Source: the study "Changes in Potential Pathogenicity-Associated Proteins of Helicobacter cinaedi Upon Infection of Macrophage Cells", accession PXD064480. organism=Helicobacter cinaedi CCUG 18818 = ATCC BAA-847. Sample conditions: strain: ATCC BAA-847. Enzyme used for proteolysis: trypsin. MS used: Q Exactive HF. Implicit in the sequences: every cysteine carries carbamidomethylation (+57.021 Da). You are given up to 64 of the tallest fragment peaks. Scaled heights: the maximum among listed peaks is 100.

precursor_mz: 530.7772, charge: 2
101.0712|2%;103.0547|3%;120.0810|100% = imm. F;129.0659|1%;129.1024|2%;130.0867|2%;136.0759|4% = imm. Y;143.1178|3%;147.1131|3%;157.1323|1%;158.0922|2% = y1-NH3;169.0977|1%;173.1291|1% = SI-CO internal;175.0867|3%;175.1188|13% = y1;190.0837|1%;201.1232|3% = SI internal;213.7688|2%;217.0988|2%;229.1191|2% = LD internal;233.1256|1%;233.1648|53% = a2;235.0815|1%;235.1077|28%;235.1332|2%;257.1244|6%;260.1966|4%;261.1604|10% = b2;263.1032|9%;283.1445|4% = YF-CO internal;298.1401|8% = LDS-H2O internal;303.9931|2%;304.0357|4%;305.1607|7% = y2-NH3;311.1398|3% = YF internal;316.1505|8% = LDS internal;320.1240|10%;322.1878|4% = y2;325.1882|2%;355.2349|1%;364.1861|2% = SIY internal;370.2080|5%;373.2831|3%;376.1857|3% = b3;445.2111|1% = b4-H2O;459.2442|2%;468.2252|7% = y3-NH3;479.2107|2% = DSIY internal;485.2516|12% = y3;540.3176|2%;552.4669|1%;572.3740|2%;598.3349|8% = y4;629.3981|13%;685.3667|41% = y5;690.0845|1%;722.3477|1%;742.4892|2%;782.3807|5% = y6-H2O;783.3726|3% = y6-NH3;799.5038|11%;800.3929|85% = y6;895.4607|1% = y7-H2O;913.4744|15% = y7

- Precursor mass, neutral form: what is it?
  Multiplying (m/z − 1.00728) by 2 gives a neutral mass of 1059.540 Da.

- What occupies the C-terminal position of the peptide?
  R = arginine.

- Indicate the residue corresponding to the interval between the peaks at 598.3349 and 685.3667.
  A difference of 87.0318 is observed; it matches serine (S), residue mass 87.0320.

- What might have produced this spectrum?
  #1 FLDSIYFR (confidence 0.99)